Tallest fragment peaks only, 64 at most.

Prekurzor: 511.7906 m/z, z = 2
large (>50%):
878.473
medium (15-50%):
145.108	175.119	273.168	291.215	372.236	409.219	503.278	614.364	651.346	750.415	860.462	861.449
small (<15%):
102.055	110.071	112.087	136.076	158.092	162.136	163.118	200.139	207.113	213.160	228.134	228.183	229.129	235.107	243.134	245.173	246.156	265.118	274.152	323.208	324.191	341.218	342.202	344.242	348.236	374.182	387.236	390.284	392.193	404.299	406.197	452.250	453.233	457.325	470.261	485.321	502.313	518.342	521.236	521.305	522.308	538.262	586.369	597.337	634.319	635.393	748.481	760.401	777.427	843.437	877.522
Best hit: (itraq4)-QVIEYAR, 0.99
Chemical formula: C43[13C]3H75N12[15N]O13
Calculated mass: 1021.5678 Da
Matched intensity: 60%
Backbone bonds with an ion: 6 of 6
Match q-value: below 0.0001
Protein match: 26S proteasome non-ATPase regulatory subunit 8 (Psmd8, Q9CX56)
Organism: Mus musculus
Labelled peaks: 750.415 [y6+]; 175.119 [y1+]; 273.168 [b1+]; 651.346 [y5+]; 409.219 [y3+]; 145.108 [cleaved tag]; 614.364 [b4+]; 503.278 [parent-NH3++]; 372.236 [b2+]; 538.262 [y4+]; 136.076 [immonium Y]; 485.321 [b3+]; 158.092 [y1-NH3+]; 392.193 [y3-NH3+]; 229.129 [y2-NH3+]; 245.173 [a1+]; 246.156 [y2+]; 243.134 [int(IE)]; 777.427 [b5+]; 324.191 [int(VIE-H2O)]; 760.401 [b5-NH3+]; 342.202 [int(VIE)]; 235.107 [int(YA)]; 597.337 [b4-NH3+]; 521.236 [y4-NH3+]; 406.197 [int(IEY)]; 344.242 [a2+]; 112.087 [immonium R-NH3]; 213.160 [int(VI)]; 457.325 [a3+]; 207.113 [int(YA-CO)]; 634.319 [y5-NH3+]; 102.055 [immonium E]; 586.369 [a4+]

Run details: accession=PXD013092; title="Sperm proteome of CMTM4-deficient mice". Source species: Mus musculus. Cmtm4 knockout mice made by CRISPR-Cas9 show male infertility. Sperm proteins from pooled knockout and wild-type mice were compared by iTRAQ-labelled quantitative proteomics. Sample details: material: sperm; itraq mix: Cmtm4 knockout and wild type. The sample was digested using trypsin. Measured on Q Exactive.